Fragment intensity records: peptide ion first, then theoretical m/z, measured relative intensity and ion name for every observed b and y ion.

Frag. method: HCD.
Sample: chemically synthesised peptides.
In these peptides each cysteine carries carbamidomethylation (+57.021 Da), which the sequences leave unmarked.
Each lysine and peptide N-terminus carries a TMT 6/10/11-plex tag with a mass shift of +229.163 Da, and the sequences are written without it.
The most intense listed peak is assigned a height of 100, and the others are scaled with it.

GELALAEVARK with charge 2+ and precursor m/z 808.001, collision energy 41
```
'287.192': 27 b1
'376.276': 79 y1
'416.234': 100 b2
'508.327': 2 y7²⁺
'529.318': 65 b3
'532.377': 7 y2
'600.355': 95 b4
'603.414': 9 y3
'620.367': 11 b10²⁺
'702.482': 35 y4
'713.440': 55 b5
'784.477': 41 b6
'831.525': 14 y5
'902.562': 31 y6
'913.519': 66 b7
'1012.588': 23 b8
'1015.646': 27 y7
'1083.625': 18 b9
'1086.683': 37 y8
'1199.767': 35 y9
'1239.726': 9 b10
'1328.810': 8 y10
```

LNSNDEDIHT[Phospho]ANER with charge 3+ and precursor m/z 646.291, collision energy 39
```
'175.119': 44 y1
'304.162': 7 y2
'343.254': 22 b1
'404.161': 25 y6²⁺
'418.204': 10 y3
'457.297': 29 b2
'460.703': 5 y7²⁺
'489.242': 36 y4
'544.329': 19 b3
'634.309': 4 b9²⁺
'658.372': 18 b4
'773.399': 43 b5
'902.442': 10 b6
'1017.469': 100 b7
'1130.553': 13 b8
```

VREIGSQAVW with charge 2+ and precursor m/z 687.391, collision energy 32
```
'205.097': 25 y1
'304.166': 9 y2
'329.239': 1 b1
'392.748': 2 b5²⁺
'436.264': 3 b6²⁺
'500.293': 58 b7²⁺
'535.811': 100 b8²⁺
'585.346': 52 b9²⁺
'614.382': 3 b3
'727.466': 2 b4
'784.488': 2 b5
'871.520': 4 b6
'999.578': 15 b7
'1045.542': 3 y9
'1070.616': 36 b8
'1169.684': 13 b9
```

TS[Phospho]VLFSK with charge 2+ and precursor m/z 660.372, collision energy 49
```
'331.218': 93 b1
'376.276': 92 y1
'463.308': 100 y2
'597.285': 2 b3
'610.376': 63 y3
'710.369': 2 b4
'723.460': 30 y4
'822.529': 6 y5
```

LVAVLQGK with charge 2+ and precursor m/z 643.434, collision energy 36
```
'343.254': 100 b1
'376.276': 20 y1
'433.297': 64 y2
'442.323': 80 b2
'513.360': 94 b3
'561.356': 59 y3
'612.428': 87 b4
'674.440': 85 y4
'725.512': 44 b5
'773.508': 40 y5
'844.545': 70 y6
'853.571': 23 b6
'910.592': 6 b7
'943.614': 59 y7
```

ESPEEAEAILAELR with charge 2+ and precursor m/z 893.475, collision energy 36
```
'175.119': 49 y1
'288.203': 92 y2
'359.213': 100 b1
'417.246': 9 y3
'446.245': 74 b2
'488.283': 9 y4
'601.367': 12 y5
'672.340': 21 b4
'714.451': 8 y6
'785.488': 34 y7
'801.383': 30 b5
'872.420': 17 b6
'914.531': 9 y8
'985.568': 30 y9
'1001.462': 25 b7
'1072.500': 47 b8
'1114.610': 16 y10
'1185.584': 24 b9
'1243.653': 6 y11
'1298.668': 12 b10
'1340.706': 49 y12
'1369.705': 8 b11
'1427.738': 40 y13
'1498.747': 11 b12
```

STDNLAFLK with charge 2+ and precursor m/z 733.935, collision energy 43
```
'317.202': 44 b1
'376.276': 93 y1
'418.250': 17 b2
'489.360': 40 y2
'533.277': 100 b3
'636.428': 29 y3
'647.320': 71 b4
'707.465': 21 y4
'760.404': 42 b5
'820.549': 5 y5
'831.441': 39 b6
'934.592': 6 y6
'978.509': 14 b7
'1049.619': 2 y7
'1091.593': 4 b8
'1150.667': 1 y8
```

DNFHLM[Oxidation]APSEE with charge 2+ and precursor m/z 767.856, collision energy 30
```
'148.060': 3 y1
'277.103': 6 y2
'345.197': 9 b1
'364.135': 8 y3
'428.729': 39 b5²⁺
'459.240': 6 b2
'461.188': 79 y4
'502.247': 100 b6²⁺
'532.225': 24 y5
'537.766': 54 b7²⁺
'586.292': 4 b8²⁺
'606.308': 22 b3
'629.808': 7 b9²⁺
'679.260': 3 y6
'694.329': 12 b10²⁺
'743.367': 36 b4
'792.344': 1 y7
'856.451': 22 b5
'1003.487': 15 b6
'1074.524': 15 b7
```

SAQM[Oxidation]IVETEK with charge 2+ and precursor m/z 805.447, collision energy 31
```
'317.202': 49 b1
'376.276': 100 y1
'388.239': 47 b2
'505.318': 44 y2
'516.298': 67 b3
'606.366': 90 y3
'663.333': 32 b4
'735.409': 76 y4
'776.417': 43 b5
'834.477': 93 y5
'875.486': 39 b6
'947.561': 44 y6
'1004.528': 38 b7
'1094.596': 15 y7
'1105.576': 10 b8
'1222.655': 13 y8
'1234.619': 16 b9
'1293.692': 17 y9
```

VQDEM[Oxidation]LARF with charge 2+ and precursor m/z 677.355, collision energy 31
```
'166.086': 3 y1
'322.187': 3 y2
'329.239': 18 b1
'393.224': 3 y3
'457.297': 8 b2
'506.309': 4 y4
'572.324': 100 b3
'594.816': 14 b8²⁺
'653.344': 4 y5
'701.367': 25 b4
'782.387': 17 y6
'848.402': 15 b5
'961.486': 25 b6
'1025.472': 8 y8
'1032.523': 5 b7
```

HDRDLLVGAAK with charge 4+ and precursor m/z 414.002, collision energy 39
```
'224.160': 5 y2²⁺
'251.800': 4 b4³⁺
'319.682': 4 b3²⁺
'367.229': 2 b1
'376.276': 98 y1
'377.196': 100 b4²⁺
'433.738': 56 b5²⁺
'447.313': 71 y2
'482.256': 8 b2
'490.280': 60 b6²⁺
'518.350': 7 y3
'539.814': 14 b7²⁺
'568.325': 37 b8²⁺
'575.371': 19 y4
'603.843': 4 b9²⁺
'753.384': 3 b4
'866.468': 4 b5
'979.552': 4 b6
```

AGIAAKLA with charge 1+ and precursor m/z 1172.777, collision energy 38
```
'301.207': 19 b1
'358.229': 38 b2
'471.313': 55 b3
'542.350': 74 b4
'560.397': 33 y3
'613.387': 55 b5
'631.434': 40 y4
'702.471': 25 y5
'815.555': 6 y6
'872.577': 24 y7
'970.645': 100 b6
'1083.729': 33 b7
```

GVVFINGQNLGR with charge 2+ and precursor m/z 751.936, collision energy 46
```
'175.119': 52 y1
'232.140': 19 y2
'287.192': 95 b1
'345.224': 9 y3
'386.260': 97 b2
'459.267': 8 y4
'485.328': 100 b3
'587.326': 3 y5
'632.397': 88 b4
'644.347': 10 y6
'745.481': 17 b5
'758.390': 8 y7
'859.524': 7 b6
'871.474': 5 y8
'916.545': 5 b7
'1018.543': 6 y9
'1117.611': 5 y10
```

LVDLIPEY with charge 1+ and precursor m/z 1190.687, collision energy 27
```
'343.254': 2 b1
'408.177': 2 y3
'442.323': 3 b2
'557.350': 14 b3
'670.434': 34 b4
'783.518': 100 b5
'880.570': 1 b6
'1009.613': 4 b7
```